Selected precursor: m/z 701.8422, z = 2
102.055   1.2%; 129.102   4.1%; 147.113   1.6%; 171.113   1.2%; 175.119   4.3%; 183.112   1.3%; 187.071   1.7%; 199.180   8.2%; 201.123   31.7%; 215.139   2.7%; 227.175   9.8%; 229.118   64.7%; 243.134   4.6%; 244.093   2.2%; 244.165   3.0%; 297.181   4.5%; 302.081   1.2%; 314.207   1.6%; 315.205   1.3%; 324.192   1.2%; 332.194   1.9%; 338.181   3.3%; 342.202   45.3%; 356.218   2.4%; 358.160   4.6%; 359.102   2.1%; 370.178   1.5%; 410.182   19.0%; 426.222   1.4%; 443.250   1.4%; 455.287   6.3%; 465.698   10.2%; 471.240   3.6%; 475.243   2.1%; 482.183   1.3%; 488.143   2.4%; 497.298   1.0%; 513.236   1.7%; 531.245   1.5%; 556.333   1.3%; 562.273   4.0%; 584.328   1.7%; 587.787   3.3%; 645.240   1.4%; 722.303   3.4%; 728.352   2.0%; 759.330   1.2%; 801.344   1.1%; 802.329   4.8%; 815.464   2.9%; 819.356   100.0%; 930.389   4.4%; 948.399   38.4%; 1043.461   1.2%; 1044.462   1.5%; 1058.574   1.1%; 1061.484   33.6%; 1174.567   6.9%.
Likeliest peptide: DLLLEPC(+57.02)SHYR (0.99)
Mods: carbamidomethylation on C7
Elemental formula: C61H95N17O19S
Mass error: -0.9 ppm
From protein: Myosin-14 (MYH14, Q7Z406)
Protein positions: 318-328
Organism: Homo sapiens
Fragment annotation: 175.12: y1; 338.18: y2; 475.24: y3; 562.27: y4; 722.30: y5; 819.36: y6; 410.18: y6²⁺; 948.40: y7; 1061.48: y8; 531.25: y8²⁺; 1174.57: y9; 587.79: y9²⁺; 229.12: b2; 342.20: b3; 455.29: b4; 584.33: b5; 801.34: y6-H2O; 802.33: y6-NH3; 930.39: y7-H2O; 465.70: y7-H2O²⁺; 1044.46: y8-NH3; 324.19: b3-H2O; 201.12: a2; 314.21: a3; 556.33: a5; 199.18: int LL-CO; 215.14: int LE-CO; 227.18: int LL; 243.13: int LE; 356.22: int LLE; 482.18: int PC(+57.02)SH; 102.06: imm E

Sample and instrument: The origin of the sample is Homo sapiens. Sample details: run type: fraction series; strain: Hep3B; material: cells; health: hepatocellular carcinoma; method: Q Exactive, data-dependent LC-MS/MS; fraction: fraction 1. MS/MS fragmentation: HCD.